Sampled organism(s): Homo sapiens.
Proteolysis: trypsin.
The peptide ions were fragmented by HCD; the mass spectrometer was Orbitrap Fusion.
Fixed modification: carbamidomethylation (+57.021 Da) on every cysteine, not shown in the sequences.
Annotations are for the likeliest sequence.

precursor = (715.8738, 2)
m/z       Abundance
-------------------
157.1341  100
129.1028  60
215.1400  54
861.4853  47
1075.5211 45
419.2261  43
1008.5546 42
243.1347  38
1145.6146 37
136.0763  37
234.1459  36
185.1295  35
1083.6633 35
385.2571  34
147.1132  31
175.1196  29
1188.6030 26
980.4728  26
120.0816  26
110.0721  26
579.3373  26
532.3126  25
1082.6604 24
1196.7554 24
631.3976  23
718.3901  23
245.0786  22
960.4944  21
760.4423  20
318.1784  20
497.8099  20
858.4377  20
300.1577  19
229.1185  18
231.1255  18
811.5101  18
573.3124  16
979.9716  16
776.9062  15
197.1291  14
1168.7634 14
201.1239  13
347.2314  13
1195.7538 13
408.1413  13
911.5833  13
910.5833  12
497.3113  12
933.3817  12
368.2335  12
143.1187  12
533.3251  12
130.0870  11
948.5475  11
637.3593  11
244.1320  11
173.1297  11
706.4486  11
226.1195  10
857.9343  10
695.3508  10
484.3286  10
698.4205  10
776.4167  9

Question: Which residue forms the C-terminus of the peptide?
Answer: Lysine, written K.

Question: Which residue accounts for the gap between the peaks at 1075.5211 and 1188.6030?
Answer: The gap comes to 113.0819. The residue that fits is leucine or isoleucine (L/I), residue mass 113.0841.

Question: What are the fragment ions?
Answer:
| m/z | ion |
|---|---|
| 147.1132 | y1 |
| 318.1784 | y3 |
| 419.2261 | y4 |
| 532.3126 | y5 |
| 718.3901 | y6 |
| 960.4944 | y8 |
| 1075.5211 | y9 |
| 1188.6030 | y10 |
| 243.1347 | b2 |
| 129.1028 | y1-H2O |
| 130.0870 | y1-NH3 |
| 244.1320 | y2-NH3 |
| 215.1400 | a2 |

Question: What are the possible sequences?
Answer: ELLDNQWLTGNK
ID confidence: very strong
Not ruled out: none in contention
Likely also present: ALDEYYDKHFTEFVPLR [z=3] - y1 175.1196, b2 185.1295, b3 300.1577, y3 385.2571, y4 484.3286, y5 631.3976, y6 760.4423, y7 861.4853, y8 1008.5546, y9 1145.6146